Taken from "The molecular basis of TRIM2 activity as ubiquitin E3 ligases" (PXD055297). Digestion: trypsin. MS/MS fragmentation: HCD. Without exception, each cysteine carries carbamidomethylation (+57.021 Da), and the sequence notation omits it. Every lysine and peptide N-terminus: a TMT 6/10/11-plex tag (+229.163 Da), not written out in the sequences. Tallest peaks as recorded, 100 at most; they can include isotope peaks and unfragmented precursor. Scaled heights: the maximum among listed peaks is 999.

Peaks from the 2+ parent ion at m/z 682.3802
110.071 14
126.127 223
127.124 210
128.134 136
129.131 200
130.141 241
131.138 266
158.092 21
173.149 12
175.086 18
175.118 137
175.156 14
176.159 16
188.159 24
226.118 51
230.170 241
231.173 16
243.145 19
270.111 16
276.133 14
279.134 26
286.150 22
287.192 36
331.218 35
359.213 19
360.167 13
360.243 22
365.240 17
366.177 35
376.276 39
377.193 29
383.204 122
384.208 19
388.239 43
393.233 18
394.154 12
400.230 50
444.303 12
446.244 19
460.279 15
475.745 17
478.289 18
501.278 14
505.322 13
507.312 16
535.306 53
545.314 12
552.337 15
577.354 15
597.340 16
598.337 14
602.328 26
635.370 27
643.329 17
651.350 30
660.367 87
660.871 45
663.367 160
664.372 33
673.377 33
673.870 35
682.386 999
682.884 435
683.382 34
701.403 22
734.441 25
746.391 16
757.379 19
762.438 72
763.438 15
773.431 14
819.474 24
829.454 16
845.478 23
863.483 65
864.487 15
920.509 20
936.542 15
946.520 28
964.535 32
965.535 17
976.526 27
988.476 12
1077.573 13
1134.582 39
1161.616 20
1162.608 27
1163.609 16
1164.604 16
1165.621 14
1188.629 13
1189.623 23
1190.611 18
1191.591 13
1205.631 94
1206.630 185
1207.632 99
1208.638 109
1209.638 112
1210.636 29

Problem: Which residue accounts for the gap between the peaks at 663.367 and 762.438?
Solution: With a residue mass of 99.068, valine (V) matches the gap of 99.071.

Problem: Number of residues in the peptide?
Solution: Number of residues: 10.

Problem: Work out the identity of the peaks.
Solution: y1 +R 175.12, y3 +PQ 400.23, y4 +T 501.28, y5 +T 602.33, y6 +V 701.40, y7 +Q 829.45, y8 +F 976.53, y9 +T 1077.57, b1 +G 287.19, b2 +T 388.24, b3 +F 535.31, b4 +Q 663.37, b5 +V 762.44, b6 +T 863.48, b7 +T 964.54, y1-NH3 158.09, y2-NH3 286.15, y3-NH3 383.20, b6-H2O 845.48, b7-H2O 946.52, a2 360.24, a3 507.31, a4 635.37, a5 734.44, a7 936.54, precursor-H2O^2 673.38, precursor-NH3^2 673.87, tag ion 230.17, reporter 126.13, reporter 127.12, reporter 128.13, reporter 129.13, reporter 130.14, reporter 131.14, tag ion isotope 231.17, y3-NH3 isotope 384.21, b4 isotope 664.37, b5 isotope 763.44, b6 isotope 864.49, b7 isotope 965.54

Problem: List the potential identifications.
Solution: GTFQVTTPQR - 0.99

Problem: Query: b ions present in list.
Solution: b1, b2, b3, b4, b5, b6 and b7.